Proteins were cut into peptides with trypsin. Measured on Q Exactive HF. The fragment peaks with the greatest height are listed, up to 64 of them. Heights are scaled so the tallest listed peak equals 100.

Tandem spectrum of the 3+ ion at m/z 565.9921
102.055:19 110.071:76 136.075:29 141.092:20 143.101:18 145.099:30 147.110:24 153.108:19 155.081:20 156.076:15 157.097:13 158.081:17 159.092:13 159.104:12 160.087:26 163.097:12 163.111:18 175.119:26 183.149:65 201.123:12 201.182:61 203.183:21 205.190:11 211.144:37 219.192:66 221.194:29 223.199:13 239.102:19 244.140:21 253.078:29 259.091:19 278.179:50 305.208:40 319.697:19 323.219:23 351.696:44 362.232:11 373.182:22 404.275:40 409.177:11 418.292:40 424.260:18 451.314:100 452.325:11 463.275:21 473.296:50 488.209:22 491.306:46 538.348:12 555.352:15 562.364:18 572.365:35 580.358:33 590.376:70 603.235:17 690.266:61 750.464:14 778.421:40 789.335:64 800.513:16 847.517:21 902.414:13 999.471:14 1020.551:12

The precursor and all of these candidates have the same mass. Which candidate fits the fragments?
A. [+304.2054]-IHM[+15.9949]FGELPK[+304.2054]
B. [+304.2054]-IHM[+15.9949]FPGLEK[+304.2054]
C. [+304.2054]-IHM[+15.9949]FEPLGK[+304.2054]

It's B: [+304.2054]-IHM[+15.9949]FPGLEK[+304.2054].

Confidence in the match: 0.99
Assignments: 102.055: immonium E; 110.071: immonium H; 278.179: b2 2+; 305.208: intact tag; 351.696: b3 2+; 418.292: b1; 424.260: y5 2+; 451.314: y1; 555.352: b2; 580.358: y2; 750.464: y4; 847.517: y5